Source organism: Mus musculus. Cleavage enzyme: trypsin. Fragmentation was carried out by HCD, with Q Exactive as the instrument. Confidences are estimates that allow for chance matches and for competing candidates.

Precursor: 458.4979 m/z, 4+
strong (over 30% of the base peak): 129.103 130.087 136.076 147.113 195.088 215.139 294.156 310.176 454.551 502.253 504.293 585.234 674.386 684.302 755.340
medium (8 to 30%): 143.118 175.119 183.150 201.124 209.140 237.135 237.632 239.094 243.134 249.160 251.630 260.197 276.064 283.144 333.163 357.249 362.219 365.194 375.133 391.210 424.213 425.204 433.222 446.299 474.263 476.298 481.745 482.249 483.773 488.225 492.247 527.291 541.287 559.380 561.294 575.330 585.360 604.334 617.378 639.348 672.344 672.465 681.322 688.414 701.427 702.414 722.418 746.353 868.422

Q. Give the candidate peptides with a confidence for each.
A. HVAGHYISPFHDIPLK
Estimated probability: 0.99
Also possible: n/a

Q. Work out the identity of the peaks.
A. 129.103 y1-H2O, 130.087 y1-NH3, 136.076 imm(Y), 147.113 y1, 209.140 a2, 237.135 b2, 251.630 b5++, 260.197 y2, 333.163 b6++, 357.249 y3, 365.194 b4, 424.213 b8-H2O++, 433.222 b8++, 454.551 b12+++, 481.745 b9++, 482.249 b9++ isotope, 483.773 y8++, 492.247 b13+++, 502.253 b5, 527.291 y9++, 585.360 y5, 681.322 b12++, 722.418 y6
Likely interfering peptide: GHVPLIAVC[Carbamidomethyl]DYK, 3+, precursor 457.91. Ions: 195.088 b2, 294.156 b3, 310.176 y2, 391.210 b4, 425.204 y3, 504.293 b5, 585.234 y4, 617.378 b6, 684.302 y5, 688.414 b7, 755.340 y6, 868.422 y7